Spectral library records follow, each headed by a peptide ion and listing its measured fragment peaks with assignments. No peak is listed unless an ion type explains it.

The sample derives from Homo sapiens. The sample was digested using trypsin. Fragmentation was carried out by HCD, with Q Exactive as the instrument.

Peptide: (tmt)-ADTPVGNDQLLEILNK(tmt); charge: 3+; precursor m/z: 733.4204
172.072 [11] int(GN), 197.129 [5] int(PV), 199.181 [9] int(LL-CO), 215.139 [11] int(LE-CO), 227.175 [6] int(LL), 230.077 [6] int(ND), 230.170 [67] intact tag, 243.134 [17] int(LE), 244.093 [13] int(DQ), 287.099 [20] int(GND)
301.208 [5] b1, 356.218 [6] int(LLE), 376.276 [61] y1, 415.158 [9] int(GNDQ), 416.234 [32] b2, 473.293 [10] y2-NH3, 483.219 [9] int(PVGND), 490.319 [80] y2, 499.271 [7] b3-H2O, 517.282 [59] b3
586.377 [5] y3-NH3, 603.403 [78] y3, 685.409 [18] a5, 713.404 [100] b5, 716.487 [28] y4, 770.425 [32] b6, 827.522 [6] y5-H2O, 845.530 [29] y5, 884.468 [18] b7, 958.617 [14] y6
999.494 [27] b8, 1099.558 [4] a9, 1127.553 [33] b9, 1240.638 [9] b10
Match probability: 0.99

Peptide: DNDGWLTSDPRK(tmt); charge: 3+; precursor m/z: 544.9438
159.092 [14] Imm-W, 202.082 [3] a2, 212.067 [2] b2-H2O, 213.051 [4] b2-NH3, 215.139 [1] int(LT), 216.113 [1] int(GW-CO), 230.077 [6] b2, 230.170 [19] intact tag, 244.108 [3] int(GW), 254.161 [7] int(PR)
258.179 [2] y2-NH3²⁺, 306.705 [9] y3-NH3²⁺, 315.218 [100] y3²⁺, 328.077 [2] b3-NH3, 345.104 [2] b3, 359.134 [2] int(DGW), 376.276 [15] y1, 385.098 [2] b4-NH3, 466.772 [3] y6²⁺, 515.351 [2] y2-NH3
523.313 [11] y7²⁺, 612.402 [4] y3-NH3, 616.351 [2] y8²⁺, 629.429 [6] y3, 644.864 [5] y9²⁺, 702.379 [2] y10²⁺, 702.875 [2] y10²⁺ isotope, 915.508 [2] y6-NH3
Match probability: 0.99

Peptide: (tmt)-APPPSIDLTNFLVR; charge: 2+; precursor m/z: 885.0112
120.081 [5] Imm-F, 175.119 [13] y1, 230.170 [100] intact tag, 273.212 [44] a1, 301.207 [58] b1, 398.260 [9] b2, 413.203 [7] int(PSID), 510.256 [8] int(PPSID), 607.309 [7] int(PPPSID), 637.858 [8] y11²⁺
648.382 [4] y5, 686.385 [45] y12²⁺, 734.911 [11] y13²⁺, 749.430 [8] y6, 862.515 [38] y7, 907.508 [5] b7, 977.540 [15] y8, 1090.625 [8] y9, 1177.656 [16] y10, 1274.709 [42] y11
1371.762 [23] y12, 1451.785 [5] y13-NH3, 1468.815 [48] y13
Match probability: 0.99

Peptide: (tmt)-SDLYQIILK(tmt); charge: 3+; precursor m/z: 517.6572
136.076 [60] Imm-Y, 199.181 [7] int(II-CO), 227.175 [2] int(II), 230.170 [21] intact tag, 289.207 [1] a1, 292.129 [4] int(YQ), 317.202 [4] b1, 359.250 [2] y1-NH3, 376.276 [66] y1, 414.219 [1] b2-H2O
432.229 [78] b2, 489.360 [90] y2, 545.313 [100] b3, 602.444 [42] y3, 680.382 [14] a4, 708.377 [57] b4, 715.528 [14] y4, 808.440 [16] a5, 826.558 [2] y5-NH3, 836.435 [62] b5
921.523 [3] a6, 949.520 [8] b6
Match probability: 0.99